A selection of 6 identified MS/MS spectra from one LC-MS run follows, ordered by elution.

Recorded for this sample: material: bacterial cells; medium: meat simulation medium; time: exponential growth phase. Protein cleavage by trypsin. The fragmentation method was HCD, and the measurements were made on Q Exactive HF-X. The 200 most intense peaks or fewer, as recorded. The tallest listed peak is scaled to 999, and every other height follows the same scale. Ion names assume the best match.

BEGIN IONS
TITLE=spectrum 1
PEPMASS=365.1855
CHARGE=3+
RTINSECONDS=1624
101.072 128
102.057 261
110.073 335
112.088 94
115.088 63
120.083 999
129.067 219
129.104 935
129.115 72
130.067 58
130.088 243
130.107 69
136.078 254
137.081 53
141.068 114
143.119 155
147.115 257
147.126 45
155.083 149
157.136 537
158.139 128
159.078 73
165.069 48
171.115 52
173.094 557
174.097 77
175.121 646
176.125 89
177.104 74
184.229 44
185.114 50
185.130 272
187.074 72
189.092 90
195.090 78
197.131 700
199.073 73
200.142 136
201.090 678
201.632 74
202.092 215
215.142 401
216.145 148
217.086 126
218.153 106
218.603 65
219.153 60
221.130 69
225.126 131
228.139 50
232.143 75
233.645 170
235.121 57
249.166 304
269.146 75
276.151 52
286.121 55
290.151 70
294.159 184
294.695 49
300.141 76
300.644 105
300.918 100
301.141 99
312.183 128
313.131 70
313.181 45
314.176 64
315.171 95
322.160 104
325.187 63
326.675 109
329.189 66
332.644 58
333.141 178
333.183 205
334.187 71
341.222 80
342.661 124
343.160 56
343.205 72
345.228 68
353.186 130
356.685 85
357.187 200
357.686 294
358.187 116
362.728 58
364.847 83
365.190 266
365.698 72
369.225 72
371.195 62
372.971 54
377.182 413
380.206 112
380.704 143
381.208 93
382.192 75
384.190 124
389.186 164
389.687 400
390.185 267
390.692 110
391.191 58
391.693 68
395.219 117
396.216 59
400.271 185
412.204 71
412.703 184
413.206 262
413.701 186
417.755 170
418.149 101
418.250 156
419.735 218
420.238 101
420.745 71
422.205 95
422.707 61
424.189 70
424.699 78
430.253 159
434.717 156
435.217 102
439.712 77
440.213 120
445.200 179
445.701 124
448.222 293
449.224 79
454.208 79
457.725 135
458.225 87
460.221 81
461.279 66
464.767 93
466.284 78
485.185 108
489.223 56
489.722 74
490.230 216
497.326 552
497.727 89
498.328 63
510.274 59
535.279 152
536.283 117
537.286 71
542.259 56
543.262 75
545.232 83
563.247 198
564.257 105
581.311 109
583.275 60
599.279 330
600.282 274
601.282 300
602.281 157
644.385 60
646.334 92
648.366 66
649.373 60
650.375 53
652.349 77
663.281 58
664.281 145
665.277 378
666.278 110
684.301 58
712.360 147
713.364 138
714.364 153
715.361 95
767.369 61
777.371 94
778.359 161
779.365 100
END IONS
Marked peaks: 112.09 [Imm-R-NH3] | 129.12 [Imm-R] | 175.12 [y1] | 176.13 [y1 isotope] | 189.09 [y3++] | 290.15 [y2] | 300.14 [b3-NH3] | 377.18 [y3] | 389.19 [y7++] | 430.25 [b4] | 448.22 [y4] | 449.22 [y4 isotope] | 460.22 [b9++] | 545.23 [y5-H2O] | 563.25 [y5] | 646.33 [b6] | 664.28 [y6] | 777.37 [y7]
Peptide call: KMGITDASDR, 90%

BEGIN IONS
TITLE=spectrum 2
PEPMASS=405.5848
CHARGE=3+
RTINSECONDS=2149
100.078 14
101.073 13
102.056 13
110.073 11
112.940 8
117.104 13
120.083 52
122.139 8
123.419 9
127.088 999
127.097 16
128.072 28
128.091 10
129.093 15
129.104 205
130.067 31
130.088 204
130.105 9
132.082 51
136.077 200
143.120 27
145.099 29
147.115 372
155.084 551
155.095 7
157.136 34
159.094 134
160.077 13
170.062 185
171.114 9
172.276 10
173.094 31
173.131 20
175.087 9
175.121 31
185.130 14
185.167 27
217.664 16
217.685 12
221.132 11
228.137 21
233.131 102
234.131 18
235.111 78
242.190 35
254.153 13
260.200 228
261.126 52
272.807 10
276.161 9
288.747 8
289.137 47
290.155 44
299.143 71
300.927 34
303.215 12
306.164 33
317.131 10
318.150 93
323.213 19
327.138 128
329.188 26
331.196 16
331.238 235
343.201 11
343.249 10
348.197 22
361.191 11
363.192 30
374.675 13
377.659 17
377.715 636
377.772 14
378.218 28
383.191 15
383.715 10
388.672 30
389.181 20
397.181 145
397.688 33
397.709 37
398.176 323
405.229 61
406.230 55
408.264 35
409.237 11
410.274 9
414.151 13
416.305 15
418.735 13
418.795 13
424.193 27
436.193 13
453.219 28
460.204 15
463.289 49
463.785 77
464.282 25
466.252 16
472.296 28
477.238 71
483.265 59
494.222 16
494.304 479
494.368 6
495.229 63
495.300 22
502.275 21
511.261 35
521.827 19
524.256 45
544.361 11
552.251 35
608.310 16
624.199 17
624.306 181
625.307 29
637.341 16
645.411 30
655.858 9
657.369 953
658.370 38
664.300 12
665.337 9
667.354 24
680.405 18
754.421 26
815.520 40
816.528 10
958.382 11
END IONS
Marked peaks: 101.07 [Imm-Q] | 145.10 [a2] | 155.08 [b2-H2O] | 173.09 [b2] | 175.12 [y1] | 254.15 [b3-H2O] | 303.22 [y2] | 323.21 [y5++] | 383.19 [b4-NH3] | 408.26 [y7++] | 416.31 [y3] | 463.29 [y8-H2O++] | 463.79 [y8-NH3++] | 464.28 [y8-NH3++ isotope] | 472.30 [y8++] | 521.83 [y9++] | 544.36 [y4] | 645.41 [y5] | 815.52 [y7] | 816.53 [y7 isotope]
Peptide call: ATVQGLTQLKR, 90%
Probably co-isolated: GPYYAIK (2+), giving 147.12 [y1] | 260.20 [y2] | 318.15 [b3] | 331.24 [y3] | 494.30 [y4] | 552.25 [b5] | 657.37 [y5] | 665.34 [b6] | 754.42 [y6]

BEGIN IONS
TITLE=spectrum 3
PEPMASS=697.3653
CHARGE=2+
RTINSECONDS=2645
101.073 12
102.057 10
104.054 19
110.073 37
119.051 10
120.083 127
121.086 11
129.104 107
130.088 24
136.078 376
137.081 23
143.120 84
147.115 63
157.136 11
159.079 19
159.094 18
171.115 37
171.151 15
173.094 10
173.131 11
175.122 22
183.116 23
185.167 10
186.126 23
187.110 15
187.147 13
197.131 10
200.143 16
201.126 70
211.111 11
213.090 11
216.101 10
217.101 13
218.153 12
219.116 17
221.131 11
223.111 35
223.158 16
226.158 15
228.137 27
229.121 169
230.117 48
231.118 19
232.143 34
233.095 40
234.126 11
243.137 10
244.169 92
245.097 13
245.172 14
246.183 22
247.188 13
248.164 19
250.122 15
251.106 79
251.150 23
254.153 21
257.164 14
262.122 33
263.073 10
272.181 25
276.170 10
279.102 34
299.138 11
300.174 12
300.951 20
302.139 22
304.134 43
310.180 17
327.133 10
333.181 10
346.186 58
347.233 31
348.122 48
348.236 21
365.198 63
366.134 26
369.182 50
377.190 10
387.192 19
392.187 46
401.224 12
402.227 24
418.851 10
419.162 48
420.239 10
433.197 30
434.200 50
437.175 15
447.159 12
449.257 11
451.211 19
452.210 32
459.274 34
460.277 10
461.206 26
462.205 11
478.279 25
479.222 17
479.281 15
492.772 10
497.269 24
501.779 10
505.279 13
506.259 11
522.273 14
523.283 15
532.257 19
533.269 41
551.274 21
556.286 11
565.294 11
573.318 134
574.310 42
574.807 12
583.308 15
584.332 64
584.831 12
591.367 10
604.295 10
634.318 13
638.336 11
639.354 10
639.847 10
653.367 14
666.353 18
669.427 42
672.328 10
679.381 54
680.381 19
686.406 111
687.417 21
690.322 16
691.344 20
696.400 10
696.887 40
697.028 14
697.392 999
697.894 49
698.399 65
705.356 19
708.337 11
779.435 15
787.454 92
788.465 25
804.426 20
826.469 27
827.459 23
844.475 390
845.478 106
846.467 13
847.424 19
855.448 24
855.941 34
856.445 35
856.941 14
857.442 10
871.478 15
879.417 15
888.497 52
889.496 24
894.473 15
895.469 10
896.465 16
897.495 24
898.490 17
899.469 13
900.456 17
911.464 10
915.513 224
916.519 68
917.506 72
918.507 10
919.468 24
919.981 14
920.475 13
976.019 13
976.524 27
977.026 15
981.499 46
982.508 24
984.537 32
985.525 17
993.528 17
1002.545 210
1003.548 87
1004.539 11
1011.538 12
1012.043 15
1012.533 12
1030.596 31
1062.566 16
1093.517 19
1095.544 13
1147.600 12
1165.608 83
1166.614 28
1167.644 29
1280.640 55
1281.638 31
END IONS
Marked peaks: 136.08 [Imm-Y] | 137.08 [Imm-Y isotope] | 159.08 [internal SA] | 175.12 [y1] | 200.14 [internal IN-CO] | 201.13 [a2] | 211.11 [b2-H2O] | 216.10 [internal SAG] | 223.11 [internal YS-CO] | 228.14 [internal IN] | 229.12 [b2] | 230.12 [internal AGT] | 232.14 [y2] | 233.10 [internal YS-H2O] | 251.11 [internal YS] | 279.10 [internal DY] | 346.19 [y3] | 348.12 [internal DYS-H2O] | 366.13 [internal DYS] | 392.19 [b3] | 437.18 [internal DYSA] | 449.26 [y9-H2O++] | 459.27 [y4] | 460.28 [y4 isotope] | 461.21 [b4-H2O] | 479.22 [b4] | 492.77 [y10-H2O++] | 501.78 [y10++] | 556.29 [y5-NH3] | 573.32 [y5] | 583.31 [y11++] | 686.41 [y6] | 690.32 [b7-H2O] | 787.45 [y7] | 788.47 [y7 isotope] | 826.47 [y8-H2O] | 844.48 [y8] | 845.48 [y8 isotope] | 897.50 [y9-H2O] | 915.51 [y9] | 916.52 [y9 isotope] | 984.54 [y10-H2O] | 985.53 [y10-NH3] | 1002.55 [y10] | 1003.55 [y10 isotope] | 1147.60 [y11-H2O] | 1165.61 [y11] | 1166.61 [y11 isotope] | 1280.64 [y12] | 1281.64 [y12 isotope]
Peptide call: IDYSAGTINLNGR, 99%

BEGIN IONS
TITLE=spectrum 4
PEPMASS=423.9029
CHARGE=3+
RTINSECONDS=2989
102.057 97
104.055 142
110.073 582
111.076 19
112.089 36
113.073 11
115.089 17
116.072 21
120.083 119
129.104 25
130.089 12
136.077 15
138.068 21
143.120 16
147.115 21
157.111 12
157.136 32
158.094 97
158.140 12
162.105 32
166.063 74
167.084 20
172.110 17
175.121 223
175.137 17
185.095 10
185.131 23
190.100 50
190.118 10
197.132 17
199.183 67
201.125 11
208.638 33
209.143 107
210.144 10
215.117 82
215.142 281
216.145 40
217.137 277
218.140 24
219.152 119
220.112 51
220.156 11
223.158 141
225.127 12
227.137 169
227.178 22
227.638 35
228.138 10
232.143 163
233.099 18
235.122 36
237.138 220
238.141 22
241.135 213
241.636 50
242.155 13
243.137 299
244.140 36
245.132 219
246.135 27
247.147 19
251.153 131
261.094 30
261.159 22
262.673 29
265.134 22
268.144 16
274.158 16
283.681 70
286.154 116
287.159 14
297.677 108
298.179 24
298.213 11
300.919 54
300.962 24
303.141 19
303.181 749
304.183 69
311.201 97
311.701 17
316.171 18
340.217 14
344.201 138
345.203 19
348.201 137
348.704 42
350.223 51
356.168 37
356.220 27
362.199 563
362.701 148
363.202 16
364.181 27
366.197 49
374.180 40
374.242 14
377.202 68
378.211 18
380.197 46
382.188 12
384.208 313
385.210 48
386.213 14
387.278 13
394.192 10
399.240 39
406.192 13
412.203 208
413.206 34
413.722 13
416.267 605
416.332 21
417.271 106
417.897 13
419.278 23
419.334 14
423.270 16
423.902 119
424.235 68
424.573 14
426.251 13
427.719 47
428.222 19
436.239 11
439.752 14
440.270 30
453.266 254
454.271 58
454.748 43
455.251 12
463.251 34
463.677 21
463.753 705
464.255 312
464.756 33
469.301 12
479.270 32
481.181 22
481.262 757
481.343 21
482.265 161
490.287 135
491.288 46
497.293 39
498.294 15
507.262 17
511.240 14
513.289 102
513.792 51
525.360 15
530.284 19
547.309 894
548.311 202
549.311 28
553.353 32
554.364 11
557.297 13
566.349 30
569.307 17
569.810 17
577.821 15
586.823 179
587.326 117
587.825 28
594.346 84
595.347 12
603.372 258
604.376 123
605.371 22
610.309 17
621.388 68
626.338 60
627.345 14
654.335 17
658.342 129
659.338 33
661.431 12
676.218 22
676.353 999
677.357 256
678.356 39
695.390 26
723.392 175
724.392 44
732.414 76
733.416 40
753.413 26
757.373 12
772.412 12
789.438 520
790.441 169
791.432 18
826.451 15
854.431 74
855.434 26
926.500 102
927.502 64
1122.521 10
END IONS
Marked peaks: 102.06 [Imm-E] | 104.06 [Imm-M] | 110.07 [Imm-H] | 111.08 [Imm-H isotope] | 112.09 [Imm-R-NH3] | 120.08 [Imm-F] | 157.11 [y1-H2O] | 157.14 [internal LA-CO] | 158.09 [y1-NH3] | 175.12 [y1] | 185.13 [internal LA] | 208.64 [y4++] | 209.14 [internal VH-CO] | 210.14 [internal VH-CO isotope] | 215.12 [y2-NH3] | 215.14 [internal IE-CO] | 216.15 [internal IE-CO isotope] | 217.14 [a2] | 218.14 [a2 isotope] | 219.15 [internal FV-CO] | 220.16 [internal FV-CO isotope] | 223.16 [internal HI-CO] | 225.13 [internal IE-H2O] | 232.14 [y2] | 233.10 [internal EM-CO] | 237.14 [internal VH] | 238.14 [internal VH isotope] | 241.14 [b4++] | 241.64 [b4++ isotope] | 242.16 [internal LAG] | 243.14 [internal IE] | 244.14 [internal IE isotope] | 245.13 [b2] | 246.14 [b2 isotope] | 247.15 [internal FV] | 251.15 [internal HI] | 261.09 [internal EM] | 274.16 [y5++] | 286.15 [y3-NH3] | 287.16 [y3-NH3 isotope] | 297.68 [b5++] | 298.18 [b5++ isotope] | 303.18 [y3] | 304.18 [y3 isotope] | 316.17 [internal MLA] | 344.20 [b3] | 345.20 [b3 isotope] | 350.22 [internal VHI] | 356.17 [internal IEM-H2O] | 362.20 [b6++] | 362.70 [b6++ isotope] | 363.20 [b6++ 2nd isotope] | 374.18 [internal IEM] | 380.20 [internal HIE] | 384.21 [internal FVH] | 385.21 [internal FVH isotope] | 386.21 [internal FVH 2nd isotope] | 399.24 [y4-NH3] | 416.27 [y4] | 417.27 [y4 isotope] | 417.90 [precursor-H2O+++] | 423.90 [precursor+++] | 424.24 [precursor+++ isotope] | 424.57 [precursor+++ 2nd isotope] | 427.72 [b7++] | 428.22 [b7++ isotope] | 453.27 [a4] | 454.27 [a4 isotope] | 454.75 [y8-H2O++] | 455.25 [y8-H2O++ isotope] | 463.25 [b4-H2O] | 463.75 [y8++] | 464.26 [y8++ isotope] | 464.76 [y8++ 2nd isotope] | 479.27 [internal VHIE] | 481.26 [b4] | 482.27 [b4 isotope] | 497.29 [internal FVHI] | 498.29 [internal FVHI isotope] | 511.24 [internal HIEM] | 513.29 [y9++] | 513.79 [y9++ isotope] | 530.28 [y5-NH3] | 547.31 [y5] | 548.31 [y5 isotope] | 549.31 [y5 2nd isotope] | 566.35 [a5] | 577.82 [y10-H2O++] | 586.82 [y10++] | 587.33 [y10++ isotope] | 587.83 [y10++ 2nd isotope] | 594.35 [b5] | 595.35 [b5 isotope] | 658.34 [y6-H2O] | 676.35 [y6] | 677.36 [y6 isotope] | 678.36 [y6 2nd isotope] | 723.39 [b6] | 724.39 [b6 isotope] | 772.41 [y7-NH3] | 789.44 [y7] | 790.44 [y7 isotope] | 854.43 [b7] | 855.43 [b7 isotope] | 926.50 [y8] | 927.50 [y8 isotope]
Peptide call: PFVHIEMLAGR, 99%

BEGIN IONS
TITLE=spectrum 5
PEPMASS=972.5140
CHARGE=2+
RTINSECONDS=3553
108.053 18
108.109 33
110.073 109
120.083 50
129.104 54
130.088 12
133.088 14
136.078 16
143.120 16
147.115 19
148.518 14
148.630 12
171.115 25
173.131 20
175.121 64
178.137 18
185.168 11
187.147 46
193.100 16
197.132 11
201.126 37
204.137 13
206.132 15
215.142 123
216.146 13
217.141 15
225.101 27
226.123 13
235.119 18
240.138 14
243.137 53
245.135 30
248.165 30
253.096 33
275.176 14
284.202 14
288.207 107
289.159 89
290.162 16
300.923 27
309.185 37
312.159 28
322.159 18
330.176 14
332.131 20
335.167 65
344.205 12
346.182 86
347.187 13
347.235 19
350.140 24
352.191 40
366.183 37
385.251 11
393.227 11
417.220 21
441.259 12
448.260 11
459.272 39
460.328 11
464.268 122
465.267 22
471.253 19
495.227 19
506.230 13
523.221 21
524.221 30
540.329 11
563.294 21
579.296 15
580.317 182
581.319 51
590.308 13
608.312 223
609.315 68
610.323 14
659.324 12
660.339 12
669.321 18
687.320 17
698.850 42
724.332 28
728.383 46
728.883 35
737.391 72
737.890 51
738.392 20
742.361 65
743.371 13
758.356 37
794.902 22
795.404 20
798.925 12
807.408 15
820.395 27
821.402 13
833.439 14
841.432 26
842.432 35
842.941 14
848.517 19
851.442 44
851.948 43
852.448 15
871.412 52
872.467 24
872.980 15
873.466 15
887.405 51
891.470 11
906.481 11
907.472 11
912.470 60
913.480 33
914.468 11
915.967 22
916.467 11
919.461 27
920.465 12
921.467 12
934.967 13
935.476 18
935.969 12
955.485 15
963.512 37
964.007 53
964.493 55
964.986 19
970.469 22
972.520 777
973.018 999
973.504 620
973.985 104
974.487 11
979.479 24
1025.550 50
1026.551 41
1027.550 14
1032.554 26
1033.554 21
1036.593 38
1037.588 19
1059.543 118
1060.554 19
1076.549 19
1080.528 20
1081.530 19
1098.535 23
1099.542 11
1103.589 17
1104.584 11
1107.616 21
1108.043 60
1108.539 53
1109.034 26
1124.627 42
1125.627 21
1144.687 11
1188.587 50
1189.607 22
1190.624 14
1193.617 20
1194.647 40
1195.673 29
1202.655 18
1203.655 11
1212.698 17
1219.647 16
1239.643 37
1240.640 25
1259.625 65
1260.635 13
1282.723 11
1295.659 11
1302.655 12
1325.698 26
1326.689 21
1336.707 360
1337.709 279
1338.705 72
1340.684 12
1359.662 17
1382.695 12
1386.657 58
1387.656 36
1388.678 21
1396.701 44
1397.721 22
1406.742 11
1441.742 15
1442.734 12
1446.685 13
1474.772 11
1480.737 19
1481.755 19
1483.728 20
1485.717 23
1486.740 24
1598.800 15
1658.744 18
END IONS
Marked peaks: 110.07 [Imm-H] | 120.08 [Imm-F] | 136.08 [Imm-Y] | 143.12 [internal AV-CO] | 171.12 [internal AV] | 175.12 [y1] | 215.14 [a2] | 216.15 [a2 isotope] | 225.10 [internal DH-CO] | 243.14 [b2] | 253.10 [internal DH] | 284.20 [internal VIA] | 312.16 [internal PDV] | 350.14 [internal YDA] | 366.18 [internal LDH] | 393.23 [y3] | 464.27 [y4] | 471.25 [b4] | 495.23 [internal ELDH] | 579.30 [y5] | 580.32 [a5] | 581.32 [a5 isotope] | 608.31 [b5] | 609.32 [b5 isotope] | 610.32 [b5 2nd isotope] | 660.34 [y12-NH3++] | 728.38 [y13-H2O++] | 728.88 [y13-H2O++ isotope] | 737.39 [y13++] | 737.89 [y13++ isotope] | 738.39 [y13++ 2nd isotope] | 742.36 [y6] | 743.37 [y6 isotope] | 794.90 [y14++] | 795.40 [y14++ isotope] | 820.40 [b7] | 821.40 [b7 isotope] | 841.43 [y7] | 842.43 [y15-H2O++] | 842.94 [y15-H2O++ isotope] | 851.44 [y15++] | 851.95 [y15++ isotope] | 852.45 [y15++ 2nd isotope] | 891.47 [a8] | 912.47 [y8] | 913.48 [y8 isotope] | 915.97 [y16++] | 916.47 [y16++ isotope] | 919.46 [b8] | 920.47 [b8 isotope] | 921.47 [b8 2nd isotope] | 963.51 [precursor-H2O++] | 964.01 [precursor-H2O++ isotope] | 1025.55 [y9] | 1026.55 [y9 isotope] | 1027.55 [y9 2nd isotope] | 1032.55 [b9] | 1033.55 [b9 isotope] | 1103.59 [b10] | 1104.58 [b10 isotope] | 1124.63 [y10] | 1125.63 [y10 isotope] | 1202.66 [b11] | 1203.66 [b11 isotope] | 1239.64 [y11] | 1240.64 [y11 isotope] | 1336.71 [y12] | 1337.71 [y12 isotope] | 1338.71 [y12 2nd isotope]
Peptide call: LELDHPDVIAVYDAFAR, 99%

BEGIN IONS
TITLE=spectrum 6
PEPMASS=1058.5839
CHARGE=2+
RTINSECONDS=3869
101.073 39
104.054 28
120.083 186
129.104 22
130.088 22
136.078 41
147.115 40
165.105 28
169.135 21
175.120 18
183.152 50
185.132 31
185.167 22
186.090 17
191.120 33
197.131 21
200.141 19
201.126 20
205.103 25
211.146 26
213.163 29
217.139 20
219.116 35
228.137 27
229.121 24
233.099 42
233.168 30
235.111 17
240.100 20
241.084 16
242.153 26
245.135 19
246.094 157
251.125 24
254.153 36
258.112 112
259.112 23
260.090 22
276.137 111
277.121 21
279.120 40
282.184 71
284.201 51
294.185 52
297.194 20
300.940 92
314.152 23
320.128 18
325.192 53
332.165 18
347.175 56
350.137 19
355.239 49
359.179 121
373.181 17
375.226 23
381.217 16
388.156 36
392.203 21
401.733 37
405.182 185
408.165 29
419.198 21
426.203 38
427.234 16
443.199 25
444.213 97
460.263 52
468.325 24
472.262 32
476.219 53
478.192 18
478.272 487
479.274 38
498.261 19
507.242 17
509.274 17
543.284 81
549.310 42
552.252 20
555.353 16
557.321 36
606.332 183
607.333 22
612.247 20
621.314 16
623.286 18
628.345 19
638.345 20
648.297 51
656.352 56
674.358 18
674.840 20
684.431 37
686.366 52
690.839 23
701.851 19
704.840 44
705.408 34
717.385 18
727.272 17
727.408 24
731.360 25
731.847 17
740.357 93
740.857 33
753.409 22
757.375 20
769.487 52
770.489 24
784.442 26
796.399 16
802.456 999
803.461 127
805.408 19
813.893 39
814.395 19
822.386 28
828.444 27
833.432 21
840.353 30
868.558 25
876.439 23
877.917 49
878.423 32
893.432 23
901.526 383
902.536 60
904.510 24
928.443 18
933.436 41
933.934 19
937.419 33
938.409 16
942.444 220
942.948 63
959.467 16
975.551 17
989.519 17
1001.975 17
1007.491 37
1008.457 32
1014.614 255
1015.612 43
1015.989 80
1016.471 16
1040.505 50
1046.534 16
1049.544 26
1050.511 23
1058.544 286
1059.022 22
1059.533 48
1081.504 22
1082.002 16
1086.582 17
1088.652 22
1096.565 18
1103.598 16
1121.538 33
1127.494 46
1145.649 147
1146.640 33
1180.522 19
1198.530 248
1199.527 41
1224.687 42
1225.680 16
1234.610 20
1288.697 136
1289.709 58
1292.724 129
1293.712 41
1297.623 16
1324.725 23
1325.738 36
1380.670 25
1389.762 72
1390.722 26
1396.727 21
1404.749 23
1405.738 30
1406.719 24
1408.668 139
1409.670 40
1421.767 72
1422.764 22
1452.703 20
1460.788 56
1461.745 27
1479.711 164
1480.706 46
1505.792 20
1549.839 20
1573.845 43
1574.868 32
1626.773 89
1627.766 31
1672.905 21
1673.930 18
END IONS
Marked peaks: 104.05 [Imm-M] | 129.10 [y1-H2O] | 130.09 [y1-NH3] | 147.12 [y1] | 200.14 [y2-H2O] | 201.13 [y2-NH3] | 260.09 [b3] | 373.18 [b4] | 426.20 [b5-H2O] | 444.21 [b5] | 543.28 [b6] | 638.35 [b7-H2O] | 686.37 [y13-H2O++] | 727.41 [b8] | 828.44 [b9] | 989.52 [y9-H2O] | 1103.60 [y10-NH3] | 1288.70 [y12] | 1289.71 [y12 isotope] | 1325.74 [y13-CH4SO] | 1389.76 [y13] | 1460.79 [y14] | 1573.85 [y15] | 1672.91 [y16]
Peptide call: SGDLAVLATPALVAM(+15.99)LEETAK, 90%